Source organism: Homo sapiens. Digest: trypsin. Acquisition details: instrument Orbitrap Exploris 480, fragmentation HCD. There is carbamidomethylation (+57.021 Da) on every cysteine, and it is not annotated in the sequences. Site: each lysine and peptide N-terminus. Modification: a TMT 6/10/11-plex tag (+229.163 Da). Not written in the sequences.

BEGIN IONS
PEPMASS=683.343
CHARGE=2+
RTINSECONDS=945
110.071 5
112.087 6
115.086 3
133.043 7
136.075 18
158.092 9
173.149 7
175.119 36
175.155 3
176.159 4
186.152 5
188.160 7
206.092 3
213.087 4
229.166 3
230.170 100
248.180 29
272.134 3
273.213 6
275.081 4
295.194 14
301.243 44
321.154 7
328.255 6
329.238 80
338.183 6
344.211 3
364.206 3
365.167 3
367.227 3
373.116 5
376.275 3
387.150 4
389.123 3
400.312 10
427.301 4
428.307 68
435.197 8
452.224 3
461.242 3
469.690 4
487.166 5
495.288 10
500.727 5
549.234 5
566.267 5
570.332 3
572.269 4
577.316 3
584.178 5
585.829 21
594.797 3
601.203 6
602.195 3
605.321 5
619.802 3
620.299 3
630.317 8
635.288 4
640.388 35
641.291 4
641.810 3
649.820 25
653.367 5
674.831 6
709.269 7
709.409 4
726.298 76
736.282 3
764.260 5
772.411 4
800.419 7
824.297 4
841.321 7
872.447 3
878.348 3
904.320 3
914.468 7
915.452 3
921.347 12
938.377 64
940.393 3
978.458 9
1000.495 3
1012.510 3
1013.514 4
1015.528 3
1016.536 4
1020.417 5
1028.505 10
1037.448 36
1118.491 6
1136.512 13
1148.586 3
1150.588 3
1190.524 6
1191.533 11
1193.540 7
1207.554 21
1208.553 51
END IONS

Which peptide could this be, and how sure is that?
VVPDCNNYR (firm, 99%)

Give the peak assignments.
112.087 = imm(R-NH3), 133.043 = imm(C(cam)), 136.075 = imm(Y), 158.092 = y_1-NH3, 175.119 = y_1, 213.087 = internal-PD, 230.170 = whole tag, 275.081 = internal-CN, 301.243 = a_1, 321.154 = y_2-NH3, 329.238 = b_1, 338.183 = y_2, 373.116 = internal-PDC, 389.123 = internal-CNN, 400.312 = a_2, 428.307 = b_2, 435.197 = y_3-NH3, 452.224 = y_3, 469.690 = y_7 2+, 549.234 = y_4-NH3, 566.267 = y_4, 601.203 = internal-PDCNN, 640.388 = b_4, 674.831 = precursor-NH3 2+, 709.269 = y_5-NH3, 726.298 = y_5, 764.260 = internal-PDCNNY, 800.419 = b_5, 824.297 = y_6-NH3, 841.321 = y_6, 914.468 = b_6, 921.347 = y_7-NH3, 938.377 = y_7, 1020.417 = y_8-NH3, 1028.505 = b_7, 1037.448 = y_8